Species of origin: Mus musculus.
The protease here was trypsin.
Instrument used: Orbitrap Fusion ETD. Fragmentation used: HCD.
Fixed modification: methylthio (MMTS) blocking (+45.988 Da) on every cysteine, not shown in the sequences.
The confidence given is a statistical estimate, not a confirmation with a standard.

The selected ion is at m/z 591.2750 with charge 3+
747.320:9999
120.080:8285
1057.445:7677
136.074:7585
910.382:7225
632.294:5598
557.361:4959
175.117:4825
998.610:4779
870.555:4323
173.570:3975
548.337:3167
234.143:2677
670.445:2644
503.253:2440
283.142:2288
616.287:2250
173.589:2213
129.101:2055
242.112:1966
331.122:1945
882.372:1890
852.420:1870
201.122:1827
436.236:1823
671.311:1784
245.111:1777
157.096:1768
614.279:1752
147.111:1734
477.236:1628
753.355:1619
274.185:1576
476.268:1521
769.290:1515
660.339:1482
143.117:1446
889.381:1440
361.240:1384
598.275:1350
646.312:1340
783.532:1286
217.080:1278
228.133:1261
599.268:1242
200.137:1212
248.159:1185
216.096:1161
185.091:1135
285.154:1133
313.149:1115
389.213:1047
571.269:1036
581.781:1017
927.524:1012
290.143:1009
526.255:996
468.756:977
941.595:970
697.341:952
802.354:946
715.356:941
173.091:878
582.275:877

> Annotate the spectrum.
| m/z | ion |
|---|---|
| 120.080 | F immonium |
| 136.074 | Y immonium |
| 173.091 | b2 |
| 175.117 | y1 |
| 200.137 | internal NL-CO |
| 217.080 | internal SE |
| 228.133 | internal NL |
| 242.112 | b3-H2O |
| 290.143 | y2 |
| 331.122 | internal SEN |
| 389.213 | y3 |
| 503.253 | y4 |
| 598.275 | b6-H2O |
| 614.279 | y5-H2O |
| 616.287 | b6 |
| 632.294 | y5 |
| 697.341 | b7-H2O |
| 715.356 | b7 |
| 747.320 | y6 |
| 910.382 | y7 |
| 1057.445 | y8 |

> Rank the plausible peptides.
1. ATSENLVFYDENVDR: almost certain
Another precursor seems to contribute: SPGASLLPVLTK/2 at m/z 591.86, with y1 147.111, b2 185.091, y2 248.159, b4 313.149, y3 361.240, y5 557.361, y6 670.445, y7 783.532, y8 870.555, y9 941.595, y10 998.610